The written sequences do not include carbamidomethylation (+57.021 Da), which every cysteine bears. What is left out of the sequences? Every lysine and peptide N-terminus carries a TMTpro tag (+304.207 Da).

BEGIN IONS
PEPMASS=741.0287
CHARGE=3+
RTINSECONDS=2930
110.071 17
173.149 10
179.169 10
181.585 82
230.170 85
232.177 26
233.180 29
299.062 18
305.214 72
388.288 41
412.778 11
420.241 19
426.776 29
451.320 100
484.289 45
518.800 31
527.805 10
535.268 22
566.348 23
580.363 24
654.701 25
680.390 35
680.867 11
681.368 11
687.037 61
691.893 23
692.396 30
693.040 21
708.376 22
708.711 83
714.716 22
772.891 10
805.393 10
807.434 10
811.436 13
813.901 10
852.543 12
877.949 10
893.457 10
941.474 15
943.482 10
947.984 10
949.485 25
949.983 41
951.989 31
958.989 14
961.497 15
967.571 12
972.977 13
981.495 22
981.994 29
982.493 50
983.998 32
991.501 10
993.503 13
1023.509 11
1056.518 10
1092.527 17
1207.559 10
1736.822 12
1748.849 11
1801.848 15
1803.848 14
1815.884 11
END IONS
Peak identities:
451.320 → y1 +K
566.348 → y2 +D
680.390 → y3 +N
811.436 → y4 +M
852.543 → b2 +KD
426.776 → b2^2
967.571 → b3 +D
484.289 → b3^2
1023.509 → y6-CH4SO
518.800 → b4-H3PO4^2
708.376 → precursor-H3PO4^3
305.214 → whole tag
Suggested sequence: KDDS(+79.97)M(+15.99)EMNDK
Estimated probability: 0.95
Modifications: phosphorylation on S4 and oxidation on M5
Molecular formula: C70[13C]21H153N16[15N]6O34PS2
Calculated mass: 2220.0625 Da
Precursor mass error: +0.8 ppm
Matched intensity: 26%
Bonds covered: 6 of 9
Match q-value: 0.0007
Neutral mass: 2220.064 Da

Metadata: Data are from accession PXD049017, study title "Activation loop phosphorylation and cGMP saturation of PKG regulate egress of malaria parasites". The sample was taken from Plasmodium falciparum 3D7. Sample details: strain: 3D7; material: schizonts; treatment: compound 2 for 2 h then washout for 15 min; extract: phosphopeptides (SMOAC TiO2 and Fe-NTA), high pH reversed-phase fraction; tmt mix: PKG-GFP control, pkg T695A and pkg T695E lines (rapamycin treated), 3 biological x 2 technical replicates; fraction: 4. Cleavage enzyme: trypsin. Mass spectrometer Orbitrap Eclipse, fragmentation HCD.